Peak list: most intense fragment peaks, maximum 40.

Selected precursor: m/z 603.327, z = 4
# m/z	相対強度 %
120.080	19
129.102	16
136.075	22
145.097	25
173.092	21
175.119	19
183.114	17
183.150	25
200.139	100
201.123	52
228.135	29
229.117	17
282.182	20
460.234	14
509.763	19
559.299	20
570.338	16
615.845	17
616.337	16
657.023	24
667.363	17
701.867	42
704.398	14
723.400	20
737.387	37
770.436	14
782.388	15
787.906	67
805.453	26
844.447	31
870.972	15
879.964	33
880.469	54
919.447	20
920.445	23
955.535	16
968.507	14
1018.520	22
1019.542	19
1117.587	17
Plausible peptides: {"NIVDPLALTAGDLVVHDQHGIGR": "99%"}
Molecular formula: C105H172N32O33
Calculated monoisotopic mass: 2409.2765 Da
Cleavages seen: 14 of 22
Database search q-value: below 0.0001
Protein match: Transcription-repair-coupling factor (mfd, P9WMQ5)
Residues: 511-533
Taxon: Mycobacterium tuberculosis
Neutral mass: 2409.279 Da
Assignments: int(TA-CO) (145.10), int(TA) (173.09), y(1) (175.12), a(2) (200.14), int(DL-CO) (201.12), b(2) (228.14), int(DL) (229.12), int(PLA) (282.18), y(8) 2+ (460.23), y(9) 2+ (509.76), y(10) 2+ (559.30), y(11) 2+ (615.85), y(19) 3+ (657.02), y(6) (667.36), y(13) 2+ (701.87), b(7) (723.40), y(14) 2+ (737.39), y(7) (782.39), y(15) 2+ (787.91), y(16) 2+ (844.45), y(17)-H2O 2+ (870.97), y(17) 2+ (879.96), y(17) 2+ iso1 (880.47), y(8) (919.45), y(8) iso1 (920.45), y(9) (1018.52), y(10) (1117.59)

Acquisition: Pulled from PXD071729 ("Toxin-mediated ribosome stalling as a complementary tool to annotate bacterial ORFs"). Material from Mycobacterium tuberculosis H37Rv was analysed. Proteolytic enzyme: trypsin. Recorded on Orbitrap Eclipse.